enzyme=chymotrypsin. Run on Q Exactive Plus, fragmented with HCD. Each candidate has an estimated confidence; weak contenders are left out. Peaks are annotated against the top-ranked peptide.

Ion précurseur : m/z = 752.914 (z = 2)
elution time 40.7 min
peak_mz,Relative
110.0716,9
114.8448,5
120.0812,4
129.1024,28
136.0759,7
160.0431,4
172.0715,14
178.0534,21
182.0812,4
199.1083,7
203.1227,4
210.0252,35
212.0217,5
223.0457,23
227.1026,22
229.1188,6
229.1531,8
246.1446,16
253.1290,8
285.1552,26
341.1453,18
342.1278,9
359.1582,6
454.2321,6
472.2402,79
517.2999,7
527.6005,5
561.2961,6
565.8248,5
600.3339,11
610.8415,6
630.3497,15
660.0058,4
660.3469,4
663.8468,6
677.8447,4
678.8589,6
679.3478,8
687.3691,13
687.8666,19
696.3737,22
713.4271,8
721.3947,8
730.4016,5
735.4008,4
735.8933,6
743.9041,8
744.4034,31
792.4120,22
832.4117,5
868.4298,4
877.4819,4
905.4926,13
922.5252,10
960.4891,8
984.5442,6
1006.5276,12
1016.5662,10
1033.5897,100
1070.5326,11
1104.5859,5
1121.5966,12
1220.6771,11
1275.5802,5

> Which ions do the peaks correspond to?
| m/z | ion |
|---|---|
| 110.0716 | imm H |
| 172.0715 | b_2 |
| 199.1083 | internal PE-CO |
| 227.1026 | internal PE |
| 229.1188 | y_2-NH3 |
| 246.1446 | y_2 |
| 285.1552 | b_3 |
| 341.1453 | internal PEN |
| 454.2321 | y_4-H2O |
| 472.2402 | y_4 |
| 517.2999 | b_9^2 |
| 565.8248 | b_10^2 |
| 600.3339 | y_5 |
| 610.8415 | y_10^2 |
| 630.3497 | b_11^2 |
| 678.8589 | b_12-NH3^2 |
| 687.3691 | b_12^2 |
| 687.8666 | b_12^2 M+1 |
| 713.4271 | y_6 |
| 743.9041 | precursor-H2O^2 |
| 744.4034 | precursor-NH3^2 |
| 792.4120 | b_7 |
| 905.4926 | b_8 |
| 984.5442 | y_8 |
| 1016.5662 | b_9-NH3 |
| 1033.5897 | b_9 |
| 1104.5859 | y_9-NH3 |
| 1121.5966 | y_9 |
| 1220.6771 | y_10 |

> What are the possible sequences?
{"NGIVHRDLKPENL": "99%"}